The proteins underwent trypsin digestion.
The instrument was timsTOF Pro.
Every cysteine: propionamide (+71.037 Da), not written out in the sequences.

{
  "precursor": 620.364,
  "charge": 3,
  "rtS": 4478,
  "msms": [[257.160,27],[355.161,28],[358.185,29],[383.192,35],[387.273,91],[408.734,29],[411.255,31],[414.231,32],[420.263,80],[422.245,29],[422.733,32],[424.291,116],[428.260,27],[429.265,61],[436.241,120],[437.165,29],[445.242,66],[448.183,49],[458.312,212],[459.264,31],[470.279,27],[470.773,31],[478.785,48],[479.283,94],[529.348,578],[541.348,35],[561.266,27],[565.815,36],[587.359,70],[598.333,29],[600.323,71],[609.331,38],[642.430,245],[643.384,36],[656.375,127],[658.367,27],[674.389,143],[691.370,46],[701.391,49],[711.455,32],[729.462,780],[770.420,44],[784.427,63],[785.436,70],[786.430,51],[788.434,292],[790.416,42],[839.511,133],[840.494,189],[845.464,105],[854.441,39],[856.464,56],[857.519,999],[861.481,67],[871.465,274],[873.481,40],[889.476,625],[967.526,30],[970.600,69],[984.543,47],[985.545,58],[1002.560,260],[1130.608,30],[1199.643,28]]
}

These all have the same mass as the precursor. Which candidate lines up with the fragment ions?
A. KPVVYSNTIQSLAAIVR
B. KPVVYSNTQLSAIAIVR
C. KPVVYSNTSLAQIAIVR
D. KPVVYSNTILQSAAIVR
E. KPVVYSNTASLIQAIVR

Answer A: KPVVYSNTIQSLAAIVR.

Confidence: very high, 99%
Assignments:
- 257.160: y2-NH3+
- 387.273: y3+
- 420.263: y8-H2O++
- 424.291: b4+
- 429.265: y8++
- 436.241: b8-H2O++
- 445.242: b8++
- 458.312: y4+
- 459.264: int. PVVY
- 529.348: y5+
- 565.815: b10++
- 587.359: b5+
- 600.323: b11-H2O++
- 609.331: b11++
- 642.430: y6+
- 656.375: b6-H2O+
- 674.389: b6+
- 701.391: b13++
- 711.455: y7-H2O+
- 729.462: y7+
- 770.420: b7-H2O+
- 788.434: b7+
- 839.511: y8-H2O+
- 840.494: y8-NH3+
- 857.519: y8+
- 861.481: a8+
- 871.465: b8-H2O+
- 889.476: b8+
- 970.600: y9+
- 984.543: b9-H2O+
- 985.545: b9-NH3+
- 1002.560: b9+
- 1130.608: b10+
- 1199.643: b11-H2O+